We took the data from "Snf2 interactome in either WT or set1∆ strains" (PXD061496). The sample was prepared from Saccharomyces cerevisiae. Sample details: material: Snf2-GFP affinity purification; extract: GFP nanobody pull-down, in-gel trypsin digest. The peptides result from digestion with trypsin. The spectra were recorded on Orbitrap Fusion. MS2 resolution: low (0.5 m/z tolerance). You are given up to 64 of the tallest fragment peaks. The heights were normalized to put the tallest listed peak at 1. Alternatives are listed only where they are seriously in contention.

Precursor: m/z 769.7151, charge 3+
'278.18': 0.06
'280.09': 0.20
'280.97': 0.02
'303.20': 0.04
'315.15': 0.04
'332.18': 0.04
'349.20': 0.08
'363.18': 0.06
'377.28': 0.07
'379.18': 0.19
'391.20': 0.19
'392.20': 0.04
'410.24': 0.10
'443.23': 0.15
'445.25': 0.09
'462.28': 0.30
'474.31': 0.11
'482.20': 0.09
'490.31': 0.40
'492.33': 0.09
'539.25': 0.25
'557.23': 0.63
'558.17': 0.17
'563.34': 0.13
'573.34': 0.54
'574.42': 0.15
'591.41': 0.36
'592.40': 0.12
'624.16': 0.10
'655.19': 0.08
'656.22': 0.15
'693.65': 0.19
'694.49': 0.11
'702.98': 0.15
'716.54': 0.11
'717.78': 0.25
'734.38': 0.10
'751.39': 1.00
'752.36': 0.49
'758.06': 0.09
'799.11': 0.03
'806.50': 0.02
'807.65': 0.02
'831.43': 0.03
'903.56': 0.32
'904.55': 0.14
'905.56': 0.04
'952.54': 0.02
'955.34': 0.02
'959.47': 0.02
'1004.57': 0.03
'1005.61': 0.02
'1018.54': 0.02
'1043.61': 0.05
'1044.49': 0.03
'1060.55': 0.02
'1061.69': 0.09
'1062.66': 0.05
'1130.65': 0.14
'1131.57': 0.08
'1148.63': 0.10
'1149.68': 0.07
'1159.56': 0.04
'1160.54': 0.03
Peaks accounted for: 363.18 -> y3, 806.50 -> y7, 903.56 -> y8, 1004.57 -> y9, 1061.69 -> y10, 1148.63 -> y11, 831.43 -> b8, 959.47 -> b9, 1060.55 -> b10, 1159.56 -> b11, 624.16 -> b12(2+), 702.98 -> b14(2+), 751.39 -> b15(2+), 799.11 -> b16-18(2+), 474.31 -> a5, 716.54 -> a7, 904.55 -> y8 iso1, 1005.61 -> y9 iso1, 1062.66 -> y10 iso1, 1149.68 -> y11 iso1, 1160.54 -> b11 iso1
Matches:
#1 N[+0.9840]GTLDKNSQTVSGTPITQTESK | 85%
#2 NGTLDKN[+0.9840]SQTVSGTPITQTESK | 10%
Molecular formula: C94H159N27O40 | Calculated mass: 2306.1238 Da | Precursor error: -0.1 ppm | Share of listed intensity explained: 28% | Protein: Transcription regulatory protein SNF2 (SNF2, P22082)